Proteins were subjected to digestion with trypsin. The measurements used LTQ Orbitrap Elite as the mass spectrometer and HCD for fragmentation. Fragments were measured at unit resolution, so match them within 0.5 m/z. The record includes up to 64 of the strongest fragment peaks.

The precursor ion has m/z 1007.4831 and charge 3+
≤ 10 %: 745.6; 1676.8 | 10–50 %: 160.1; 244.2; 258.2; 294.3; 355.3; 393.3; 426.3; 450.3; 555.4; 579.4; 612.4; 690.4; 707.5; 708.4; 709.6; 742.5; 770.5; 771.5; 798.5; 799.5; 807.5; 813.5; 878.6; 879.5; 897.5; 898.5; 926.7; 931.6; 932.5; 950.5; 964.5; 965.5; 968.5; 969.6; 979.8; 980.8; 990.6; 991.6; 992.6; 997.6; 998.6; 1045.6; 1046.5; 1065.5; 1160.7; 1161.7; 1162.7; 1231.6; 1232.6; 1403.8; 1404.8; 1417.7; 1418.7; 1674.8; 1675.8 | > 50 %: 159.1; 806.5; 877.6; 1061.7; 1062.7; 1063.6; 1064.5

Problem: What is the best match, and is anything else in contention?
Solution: IASFDDADEVPAWAEGWVALAVQEGVM(+15.99)K
ID confidence: firm
Runners-up: none close

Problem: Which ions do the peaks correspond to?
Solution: 159.1 immonium W; 1063.6 b10; 1061.7 y10; 877.6 y8; 806.5 y7; 1062.7 y10+i; 1064.5 b10+i; 990.6 y9; 1160.7 y11; 878.6 y8+i; 707.5 y6; 1045.6 b10-H2O; 991.6 y9+i; 450.3 y4; 1161.7 y11+i; 807.5 y7+i; 579.4 y5; 979.8 y18²⁺; 294.3 y2; 1231.6 b12; 1675.8 b16+i; 964.5 b9; 1674.8 b16; 709.6 b13²⁺; 1046.5 b10-H2O+i; 1232.6 b12+i; 1403.8 y13; 708.4 y6+i; 965.5 b9+i; 1418.7 y26²⁺; 1417.7 b13; 393.3 y3; 1404.8 y13+i; 690.4 y6-NH3; 244.2 a3